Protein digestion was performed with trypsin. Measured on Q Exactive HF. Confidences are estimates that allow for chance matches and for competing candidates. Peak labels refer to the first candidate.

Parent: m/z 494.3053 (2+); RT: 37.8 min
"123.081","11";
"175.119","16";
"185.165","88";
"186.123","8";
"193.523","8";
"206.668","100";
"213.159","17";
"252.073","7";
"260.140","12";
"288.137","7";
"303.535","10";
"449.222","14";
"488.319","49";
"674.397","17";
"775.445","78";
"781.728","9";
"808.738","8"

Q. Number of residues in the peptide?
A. Its length is 8 residues.

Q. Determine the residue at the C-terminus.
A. It is arginine (R).

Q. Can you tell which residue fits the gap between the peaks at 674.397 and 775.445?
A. It works out to 101.048, which fits threonine (T) (residue mass 101.048).

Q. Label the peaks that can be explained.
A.
175.12,y1+
185.17,a2+
213.16,b2+
488.32,y4+
674.40,y5+
775.45,y6+

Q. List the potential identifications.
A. VITWTIVR - 99%

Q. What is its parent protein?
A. DUF35 domain-containing scaffold protein (acaC, Q51796), residues 57 to 64.

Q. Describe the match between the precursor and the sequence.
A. Theoretical m/z 494.3029; mass error +4.8 ppm.

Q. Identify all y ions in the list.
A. y1, y4, y5 and y6.

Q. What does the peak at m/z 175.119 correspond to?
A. For m/z 175.119, the assignment is y1+: the last residue (R), charge 1+.